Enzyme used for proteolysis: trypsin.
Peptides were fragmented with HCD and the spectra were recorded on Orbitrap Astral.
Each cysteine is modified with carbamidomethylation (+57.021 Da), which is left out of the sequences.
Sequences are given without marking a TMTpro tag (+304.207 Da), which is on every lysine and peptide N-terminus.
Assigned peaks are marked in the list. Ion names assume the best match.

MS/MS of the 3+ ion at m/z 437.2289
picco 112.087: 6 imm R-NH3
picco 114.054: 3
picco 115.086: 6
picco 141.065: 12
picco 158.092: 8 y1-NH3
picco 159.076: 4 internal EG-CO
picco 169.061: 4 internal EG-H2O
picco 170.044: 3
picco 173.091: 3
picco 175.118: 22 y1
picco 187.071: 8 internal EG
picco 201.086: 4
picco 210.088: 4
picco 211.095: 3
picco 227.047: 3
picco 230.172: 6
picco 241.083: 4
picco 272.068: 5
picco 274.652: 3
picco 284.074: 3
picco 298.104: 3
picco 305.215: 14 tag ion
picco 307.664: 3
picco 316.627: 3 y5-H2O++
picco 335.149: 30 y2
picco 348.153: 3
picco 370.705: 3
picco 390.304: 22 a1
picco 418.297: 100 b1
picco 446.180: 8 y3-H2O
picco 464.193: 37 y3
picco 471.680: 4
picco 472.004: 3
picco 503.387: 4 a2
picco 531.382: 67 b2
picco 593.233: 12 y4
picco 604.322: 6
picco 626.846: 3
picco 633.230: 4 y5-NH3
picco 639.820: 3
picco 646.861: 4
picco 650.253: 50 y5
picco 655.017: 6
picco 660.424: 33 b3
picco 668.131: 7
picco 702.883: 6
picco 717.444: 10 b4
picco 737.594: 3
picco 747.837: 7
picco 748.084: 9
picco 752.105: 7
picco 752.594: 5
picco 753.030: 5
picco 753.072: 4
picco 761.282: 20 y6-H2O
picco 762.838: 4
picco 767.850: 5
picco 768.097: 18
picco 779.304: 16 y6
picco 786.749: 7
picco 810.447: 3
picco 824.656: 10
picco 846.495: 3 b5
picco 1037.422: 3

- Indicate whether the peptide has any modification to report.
  None to report.

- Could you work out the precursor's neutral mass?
  Taking the proton mass 1.00728 off the m/z and then multiplying by 3 gives 1308.665 Da.

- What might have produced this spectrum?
  - LLEGEECR, very high, 99%